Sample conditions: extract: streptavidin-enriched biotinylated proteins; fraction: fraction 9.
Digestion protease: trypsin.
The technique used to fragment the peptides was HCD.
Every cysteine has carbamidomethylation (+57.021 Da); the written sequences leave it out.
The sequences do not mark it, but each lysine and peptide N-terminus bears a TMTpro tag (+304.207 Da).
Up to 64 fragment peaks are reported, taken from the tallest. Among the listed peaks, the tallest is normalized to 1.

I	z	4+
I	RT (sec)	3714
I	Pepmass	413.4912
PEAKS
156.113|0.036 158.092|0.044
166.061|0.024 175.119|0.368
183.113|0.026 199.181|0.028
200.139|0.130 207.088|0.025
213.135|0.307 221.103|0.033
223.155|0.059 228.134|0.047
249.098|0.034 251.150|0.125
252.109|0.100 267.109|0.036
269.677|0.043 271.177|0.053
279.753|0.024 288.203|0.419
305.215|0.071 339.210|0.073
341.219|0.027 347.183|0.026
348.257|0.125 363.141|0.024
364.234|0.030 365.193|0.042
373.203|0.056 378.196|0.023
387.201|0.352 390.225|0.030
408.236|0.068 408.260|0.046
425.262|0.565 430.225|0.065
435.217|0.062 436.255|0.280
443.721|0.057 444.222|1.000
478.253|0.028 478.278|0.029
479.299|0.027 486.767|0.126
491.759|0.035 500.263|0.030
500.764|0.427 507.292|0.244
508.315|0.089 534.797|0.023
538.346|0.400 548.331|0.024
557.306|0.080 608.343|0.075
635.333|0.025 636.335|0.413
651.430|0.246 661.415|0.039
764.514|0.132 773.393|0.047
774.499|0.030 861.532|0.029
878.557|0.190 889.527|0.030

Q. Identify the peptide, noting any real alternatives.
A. {"MAEHNLLLHLR": "confident, 99%"}

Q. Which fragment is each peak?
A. y(1) = 175.12, y(2) = 288.20, y(3) = 425.26, y(3)(2+) = 213.14, y(4) = 538.35, y(4)(2+) = 269.68, y(5) = 651.43, y(6) = 764.51, y(7) = 878.56, y(8)(2+) = 508.32, y(8)(3+) = 339.21, b(1) = 436.26, b(2) = 507.29, b(3) = 636.34, b(4) = 773.39, b(4)(2+) = 387.20, b(5)(2+) = 444.22, b(6)(2+) = 500.76, b(7)(2+) = 557.31, y(1)-NH3 = 158.09, y(2)-NH3 = 271.18, y(3)-NH3 = 408.24, y(7)-NH3 = 861.53, b(4)-H2O(2+) = 378.20, b(5)-H2O(2+) = 435.22, b(6)-H2O(2+) = 491.76, a(1) = 408.26, a(2) = 479.30, int. NL-CO = 200.14, int. LH-CO = 223.16, int. NL = 228.13, int. EH-H2O = 249.10, int. LH = 251.15, int. HN = 252.11, int. EH = 267.11, int. NLL = 341.22, int. LLH = 364.23, int. HNL = 365.19, int. HNLL = 478.28, whole tag = 305.22

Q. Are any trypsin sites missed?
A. No, none.

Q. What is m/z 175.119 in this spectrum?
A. The peak at m/z 175.119 comes from y(1), that is, the last residue (R), charge 1+.

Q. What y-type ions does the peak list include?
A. y1, y2, y3, y4, y5, y6, y7 and y8.

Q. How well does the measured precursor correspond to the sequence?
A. We calculate m/z 413.4913, so the error is -0.2 ppm.